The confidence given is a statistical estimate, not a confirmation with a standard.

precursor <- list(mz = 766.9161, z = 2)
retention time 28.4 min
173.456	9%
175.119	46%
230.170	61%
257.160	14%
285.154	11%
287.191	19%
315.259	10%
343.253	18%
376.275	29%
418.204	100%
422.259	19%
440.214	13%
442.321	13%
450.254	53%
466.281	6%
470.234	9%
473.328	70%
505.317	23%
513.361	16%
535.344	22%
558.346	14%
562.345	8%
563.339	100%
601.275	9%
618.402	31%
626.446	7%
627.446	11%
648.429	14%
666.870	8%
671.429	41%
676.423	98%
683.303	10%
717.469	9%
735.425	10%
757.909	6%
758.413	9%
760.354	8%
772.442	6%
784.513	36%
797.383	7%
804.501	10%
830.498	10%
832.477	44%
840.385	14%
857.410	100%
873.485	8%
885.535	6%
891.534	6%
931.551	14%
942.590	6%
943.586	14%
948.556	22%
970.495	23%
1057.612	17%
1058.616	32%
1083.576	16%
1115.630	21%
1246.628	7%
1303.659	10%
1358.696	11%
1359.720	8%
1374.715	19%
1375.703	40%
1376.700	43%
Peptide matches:
* (+229.16)-GYIIPGLGDAGDR - 0.99
Monoisotopic mass: 1531.8197 Da | Error: -1.4 ppm | Cleavages seen: 9 of 12
Fragment ions:
ion	m/z
y1	175.119
tag ion	230.170
b1	287.191
y4	418.204
a2	422.259
PGLGD internal	440.214
b2	450.254
a3	535.344
b3	563.339
a4	648.429
b4	676.423
prec-H2O^2	757.909
prec-H2O^2+i	758.413
y8	760.354
b6	830.498
y9-NH3	840.385
y9	857.410
b7	943.586
y10	970.495
y11	1083.576
b9	1115.630

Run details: Sample species: Arabidopsis thaliana. The sample: material: seedling. Protease: trypsin. Mass spectrometer Q Exactive, fragmentation HCD.